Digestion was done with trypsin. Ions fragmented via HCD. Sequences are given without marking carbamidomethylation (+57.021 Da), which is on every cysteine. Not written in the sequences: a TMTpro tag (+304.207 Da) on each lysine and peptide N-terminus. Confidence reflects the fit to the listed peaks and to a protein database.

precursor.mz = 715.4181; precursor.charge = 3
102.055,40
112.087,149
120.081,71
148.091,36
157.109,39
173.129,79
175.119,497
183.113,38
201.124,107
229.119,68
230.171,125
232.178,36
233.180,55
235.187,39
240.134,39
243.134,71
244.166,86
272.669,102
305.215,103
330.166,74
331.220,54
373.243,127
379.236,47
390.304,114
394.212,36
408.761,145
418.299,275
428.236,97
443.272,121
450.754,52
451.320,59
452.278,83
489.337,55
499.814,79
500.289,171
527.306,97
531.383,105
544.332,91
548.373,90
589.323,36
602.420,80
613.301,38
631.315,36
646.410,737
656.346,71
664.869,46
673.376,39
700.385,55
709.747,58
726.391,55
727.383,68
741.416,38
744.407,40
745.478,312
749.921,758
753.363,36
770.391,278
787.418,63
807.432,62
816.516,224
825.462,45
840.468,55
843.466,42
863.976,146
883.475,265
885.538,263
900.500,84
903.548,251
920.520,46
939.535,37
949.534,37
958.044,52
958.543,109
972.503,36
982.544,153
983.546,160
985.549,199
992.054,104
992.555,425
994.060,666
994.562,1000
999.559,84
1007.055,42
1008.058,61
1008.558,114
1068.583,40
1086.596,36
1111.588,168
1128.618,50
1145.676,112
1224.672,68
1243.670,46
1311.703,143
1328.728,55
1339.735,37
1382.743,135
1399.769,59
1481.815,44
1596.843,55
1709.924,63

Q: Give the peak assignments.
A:
  175.119 y1+
  331.220 y2+
  544.332 y4+
  272.669 y4++
  673.376 y5+
  787.418 y6+
  394.212 y6++
  900.500 y7+
  450.754 y7++
  500.289 y8++
  1128.618 y9+
  1328.728 y11+
  664.869 y11++
  1399.769 y12+
  700.385 y12++
  749.921 y13++
  807.432 y14++
  863.976 y15++
  418.299 b1+
  531.383 b2+
  646.410 b3+
  745.478 b4+
  816.516 b5+
  903.548 b6+
  1145.676 b8+
  157.109 y1-H2O+
  428.236 y3-NH3+
  527.306 y4-NH3+
  656.346 y5-NH3+
  770.391 y6-NH3+
  883.475 y7-NH3+
  982.544 y8-NH3+
  1111.588 y9-NH3+
  1224.672 y10-NH3+
  1311.703 y11-NH3+
  1382.743 y12-NH3+
  1481.815 y13-NH3+
  1596.843 y14-NH3+
  1709.924 y15-NH3+
  885.538 b6-H2O+
  390.304 a1+
  709.747 p-NH3+++
  173.129 internal SL-CO
  183.113 internal SL-H2O
  201.124 internal SL
  229.119 internal LD
  243.134 internal LE
  330.166 internal SLE
  102.055 Imm-E
  112.087 Imm-R-NH3
  305.215 cleaved tag
  983.546 y8-NH3+ isotope

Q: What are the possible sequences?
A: ILDVASLEVLNEVNRR
Posterior probability: 99%

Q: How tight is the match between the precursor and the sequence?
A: The m/z should be 715.4168 in theory, so the error is +1.8 ppm.

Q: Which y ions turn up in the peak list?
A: y1, y2, y4, y5, y6, y7, y8, y9, y11, y12, y13, y14 and y15.